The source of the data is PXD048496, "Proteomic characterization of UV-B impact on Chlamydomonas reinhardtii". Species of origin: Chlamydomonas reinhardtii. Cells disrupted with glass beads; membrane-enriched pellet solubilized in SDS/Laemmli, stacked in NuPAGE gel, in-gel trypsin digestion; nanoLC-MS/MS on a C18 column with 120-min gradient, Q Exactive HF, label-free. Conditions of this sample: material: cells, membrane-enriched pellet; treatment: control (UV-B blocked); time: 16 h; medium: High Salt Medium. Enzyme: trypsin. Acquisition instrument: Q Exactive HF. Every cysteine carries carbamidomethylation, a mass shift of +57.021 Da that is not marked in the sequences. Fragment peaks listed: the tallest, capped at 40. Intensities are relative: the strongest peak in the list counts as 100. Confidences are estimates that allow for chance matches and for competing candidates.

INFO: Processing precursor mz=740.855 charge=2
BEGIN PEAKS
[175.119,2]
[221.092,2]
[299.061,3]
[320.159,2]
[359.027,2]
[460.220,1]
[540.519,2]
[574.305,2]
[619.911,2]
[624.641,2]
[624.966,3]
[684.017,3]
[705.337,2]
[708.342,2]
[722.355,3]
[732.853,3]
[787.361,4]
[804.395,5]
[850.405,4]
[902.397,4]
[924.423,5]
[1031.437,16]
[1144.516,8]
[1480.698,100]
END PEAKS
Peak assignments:
| m/z | ion |
|---|---|
| 1480.698 | precursor |
| 1031.437 | y(8)-NH3 |
| 1144.516 | y(9)-NH3 |
| 804.395 | y(6) |
| 902.397 | y(7)-NH3 |
| 574.305 | y(4) |
| 320.159 | b(3) |
| 221.092 | b(2) |
| 175.119 | y(1) |
| 460.220 | y(7)²⁺ |
Candidates, best first:
#1 YGVIEDTENRER - 0.99
Modified residues: none; Elemental formula: C61H97N19O24; Theoretical neutral mass: 1479.6954 Da; Share of listed intensity explained: 78%; Cleavages seen: 6 of 11; From protein: Heat shock protein 90C (HSP90C, Q66T67); Order taken from the database: Y1-G2, I4-E5, T7-E8, N9-E11